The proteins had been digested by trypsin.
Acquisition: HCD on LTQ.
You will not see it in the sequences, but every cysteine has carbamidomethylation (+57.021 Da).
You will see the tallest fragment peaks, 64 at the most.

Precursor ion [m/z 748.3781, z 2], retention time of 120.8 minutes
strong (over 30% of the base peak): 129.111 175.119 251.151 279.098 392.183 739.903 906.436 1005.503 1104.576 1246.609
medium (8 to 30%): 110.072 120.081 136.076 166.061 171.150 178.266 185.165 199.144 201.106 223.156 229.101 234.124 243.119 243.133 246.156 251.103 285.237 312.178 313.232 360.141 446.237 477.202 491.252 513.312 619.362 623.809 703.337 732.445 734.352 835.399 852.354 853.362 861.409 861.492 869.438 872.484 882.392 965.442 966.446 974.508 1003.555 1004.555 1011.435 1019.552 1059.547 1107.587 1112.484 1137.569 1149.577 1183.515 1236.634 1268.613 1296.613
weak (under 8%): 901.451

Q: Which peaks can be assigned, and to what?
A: 251.103 (y2+ +TM), 477.202 (y4+ +PE), 734.352 (y6+ +TR), 835.399 (y7+ +T), 906.436 (y8+ +A), 1005.503 (y9+ +V), 1104.576 (y10+ +V), 279.098 (b2+ +DY), 392.183 (b3+ +I), 491.252 (b4+ +V), 1019.552 (b9+), 136.076 (imm. Y)

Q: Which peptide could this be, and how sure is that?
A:
1. DYIVVATTRPETM (prob. 0.99)

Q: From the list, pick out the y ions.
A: y2, y4, y6, y7, y8, y9 and y10.